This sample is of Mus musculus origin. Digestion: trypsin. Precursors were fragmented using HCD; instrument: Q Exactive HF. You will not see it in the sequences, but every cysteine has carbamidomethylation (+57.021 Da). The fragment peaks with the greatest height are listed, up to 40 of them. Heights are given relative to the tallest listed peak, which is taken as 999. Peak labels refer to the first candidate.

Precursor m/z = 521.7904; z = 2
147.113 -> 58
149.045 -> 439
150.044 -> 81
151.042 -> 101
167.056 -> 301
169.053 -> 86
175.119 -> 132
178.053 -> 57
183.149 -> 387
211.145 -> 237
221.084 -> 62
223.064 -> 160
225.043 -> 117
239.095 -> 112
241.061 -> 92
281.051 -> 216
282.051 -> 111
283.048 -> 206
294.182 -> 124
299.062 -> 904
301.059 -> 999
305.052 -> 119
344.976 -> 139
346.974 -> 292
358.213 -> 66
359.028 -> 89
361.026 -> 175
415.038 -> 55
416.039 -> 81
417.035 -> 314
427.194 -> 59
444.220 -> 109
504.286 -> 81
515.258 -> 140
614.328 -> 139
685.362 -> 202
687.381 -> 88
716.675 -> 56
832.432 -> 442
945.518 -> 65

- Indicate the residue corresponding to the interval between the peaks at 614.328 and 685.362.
  The distance between the peaks is 71.034, which fits the residue mass of alanine (A), 71.037.

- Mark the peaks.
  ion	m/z
y1 +R	175.119
y4 +PGD	444.220
y5 +A	515.258
y6 +V	614.328
y7 +A	685.362
y8 +F	832.432
y9 +L	945.518
b2 +PL	211.145
b3 +F	358.213
y4-NH3	427.194
a2	183.149

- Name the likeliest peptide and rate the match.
  PLFAVAPGDR [almost certain, 99%]

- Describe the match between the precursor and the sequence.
  Compared with the calculated m/z (521.7876), the error amounts to +5.3 ppm.

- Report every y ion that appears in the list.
  y1, y4, y5, y6, y7, y8 and y9.